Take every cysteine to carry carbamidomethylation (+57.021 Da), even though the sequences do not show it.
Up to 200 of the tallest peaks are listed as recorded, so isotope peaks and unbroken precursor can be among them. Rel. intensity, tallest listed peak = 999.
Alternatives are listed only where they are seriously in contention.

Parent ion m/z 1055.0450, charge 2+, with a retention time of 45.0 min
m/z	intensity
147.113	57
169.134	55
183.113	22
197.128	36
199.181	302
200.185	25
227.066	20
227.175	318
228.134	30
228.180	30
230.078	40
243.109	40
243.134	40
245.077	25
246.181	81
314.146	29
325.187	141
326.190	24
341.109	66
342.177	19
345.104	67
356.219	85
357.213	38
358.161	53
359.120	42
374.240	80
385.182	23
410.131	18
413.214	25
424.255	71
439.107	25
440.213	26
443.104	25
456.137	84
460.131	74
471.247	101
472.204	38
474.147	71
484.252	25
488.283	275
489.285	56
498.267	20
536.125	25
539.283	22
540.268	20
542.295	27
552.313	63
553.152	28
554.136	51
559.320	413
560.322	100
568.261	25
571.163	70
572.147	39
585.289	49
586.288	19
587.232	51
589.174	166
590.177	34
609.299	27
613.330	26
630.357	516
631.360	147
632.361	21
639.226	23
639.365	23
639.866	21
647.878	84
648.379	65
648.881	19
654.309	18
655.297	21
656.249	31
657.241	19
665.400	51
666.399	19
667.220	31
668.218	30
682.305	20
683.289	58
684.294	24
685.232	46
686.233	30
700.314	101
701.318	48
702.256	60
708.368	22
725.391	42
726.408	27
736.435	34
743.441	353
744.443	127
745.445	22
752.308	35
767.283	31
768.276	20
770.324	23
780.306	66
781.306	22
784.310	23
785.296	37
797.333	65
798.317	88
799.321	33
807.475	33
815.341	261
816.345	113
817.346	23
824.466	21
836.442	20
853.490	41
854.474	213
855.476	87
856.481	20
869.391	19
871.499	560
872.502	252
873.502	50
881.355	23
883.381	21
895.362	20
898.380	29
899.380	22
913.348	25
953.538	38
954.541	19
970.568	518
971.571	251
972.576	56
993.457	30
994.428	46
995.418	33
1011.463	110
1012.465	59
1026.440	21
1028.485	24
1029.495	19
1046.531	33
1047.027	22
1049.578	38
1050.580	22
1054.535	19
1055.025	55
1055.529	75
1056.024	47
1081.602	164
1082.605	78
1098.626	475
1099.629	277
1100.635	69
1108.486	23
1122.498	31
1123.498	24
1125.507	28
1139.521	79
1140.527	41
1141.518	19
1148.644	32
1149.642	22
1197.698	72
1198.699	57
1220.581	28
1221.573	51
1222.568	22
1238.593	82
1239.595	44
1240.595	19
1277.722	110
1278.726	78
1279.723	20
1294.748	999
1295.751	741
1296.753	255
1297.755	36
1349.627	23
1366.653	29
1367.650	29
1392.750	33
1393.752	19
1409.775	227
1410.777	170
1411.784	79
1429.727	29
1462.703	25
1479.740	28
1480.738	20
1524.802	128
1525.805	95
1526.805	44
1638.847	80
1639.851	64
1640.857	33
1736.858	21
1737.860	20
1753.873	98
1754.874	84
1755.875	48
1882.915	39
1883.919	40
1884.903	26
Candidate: LLEDNDDPVQVQLAANQVK
Conf.: 0.99
Mods: none; Chemical formula: C90H149N25O33; Explained intensity: 86%; Backbone bonds with an ion: 17 of 18; From protein: Beta sliding clamp (dnaN, Q0KFR7); Precursor neutral mass: 2108.075 Da; Residues whose order the peaks leave open: none
Marked peaks:
ion	m/z
y(1)	147.113
internal PV-CO	169.134
internal PV	197.128
a(2)	199.181
a(2) isotope	200.185
internal ED-H2O	227.066
b(2)	227.175
internal VQ	228.134
b(2) isotope	228.180
internal DN	230.078
internal NQ	243.109
internal LE	243.134
internal ED	245.077
y(2)	246.181
internal ANQ	314.146
internal PVQ	325.187
internal PVQ isotope	326.190
internal EDN-H2O	341.109
internal NQV	342.177
internal DND	345.104
b(3)	356.219
y(3)-NH3	357.213
internal LED	358.161
internal EDN	359.120
y(3)	374.240
internal AANQ	385.182
internal ANQV	413.214
internal PVQV	424.255
internal DPVQ	440.213
internal DNDD	460.131
b(4)	471.247
internal LEDN	472.204
internal EDND	474.147
y(4)	488.283
y(4) isotope	489.285
y(5)-NH3	542.295
internal PVQVQ	552.313
y(5)	559.320
y(5) isotope	560.322
b(5)-NH3	568.261
b(5)	585.289
b(5) isotope	586.288
y(6)-NH3	613.330
y(6)	630.357
y(6) isotope	631.360
y(6) 2nd isotope	632.361
y(12)-NH3 2+	639.365
y(12)-NH3 2+ isotope	639.866
y(12) 2+	647.878
y(12) 2+ isotope	648.379
y(12) 2+ 2nd isotope	648.881
internal PVQVQL	665.400
internal PVQVQL isotope	666.399
b(6)-H2O	682.305
b(6)-NH3	683.289
b(6)-NH3 isotope	684.294
b(6)	700.314
b(6) isotope	701.318
y(7)-NH3	726.408
y(7)	743.441
y(7) isotope	744.443
y(7) 2nd isotope	745.445
b(7)-H2O	797.333
b(7)-NH3	798.317
b(7)-NH3 isotope	799.321
b(7)	815.341
b(7) isotope	816.345
b(7) 2nd isotope	817.346
y(8)-NH3	854.474
y(8)-NH3 isotope	855.476
y(8)-NH3 2nd isotope	856.481
y(8)	871.499
y(8) isotope	872.502
y(8) 2nd isotope	873.502
b(8)-NH3	895.362
y(9)-NH3	953.538
y(9)-NH3 isotope	954.541
y(9)	970.568
y(9) isotope	971.571
y(9) 2nd isotope	972.576
b(9)-H2O	993.457
b(9)-NH3	994.428
b(9)	1011.463
b(9) isotope	1012.465
parent-NH3 2+	1046.531
parent-NH3 2+ isotope	1047.027
y(10)-NH3	1081.602
y(10)-NH3 isotope	1082.605
y(10)	1098.626
y(10) isotope	1099.629
y(10) 2nd isotope	1100.635
b(10)-NH3	1122.498
b(10)-NH3 isotope	1123.498
b(10)	1139.521
b(10) isotope	1140.527
y(11)	1197.698
y(11) isotope	1198.699
b(11)-H2O	1220.581
b(11)-NH3	1221.573
b(11)-NH3 isotope	1222.568
b(11)	1238.593
b(11) isotope	1239.595
b(11) 2nd isotope	1240.595
y(12)-NH3	1277.722
y(12)-NH3 isotope	1278.726
y(12)-NH3 2nd isotope	1279.723
y(12)	1294.748
y(12) isotope	1295.751
y(12) 2nd isotope	1296.753
y(12) 3rd isotope	1297.755
b(12)-NH3	1349.627
b(12)	1366.653
b(12) isotope	1367.650
y(13)-NH3	1392.750
y(13)-NH3 isotope	1393.752
y(13)	1409.775
y(13) isotope	1410.777
y(13) 2nd isotope	1411.784
b(13)-NH3	1462.703
b(13)	1479.740
b(13) isotope	1480.738
y(14)	1524.802
y(14) isotope	1525.805
y(14) 2nd isotope	1526.805
y(15)	1638.847
y(15) isotope	1639.851
y(15) 2nd isotope	1640.857
y(16)-NH3	1736.858
y(16)-NH3 isotope	1737.860
y(16)	1753.873
y(16) isotope	1754.874
y(16) 2nd isotope	1755.875
y(17)	1882.915
y(17) isotope	1883.919

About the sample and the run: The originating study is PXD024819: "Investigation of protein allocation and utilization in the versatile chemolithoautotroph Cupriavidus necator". The sample under study is from Cupriavidus necator H16. Peptides were generated by digestion with trypsin. Setup: Q Exactive HF, HCD.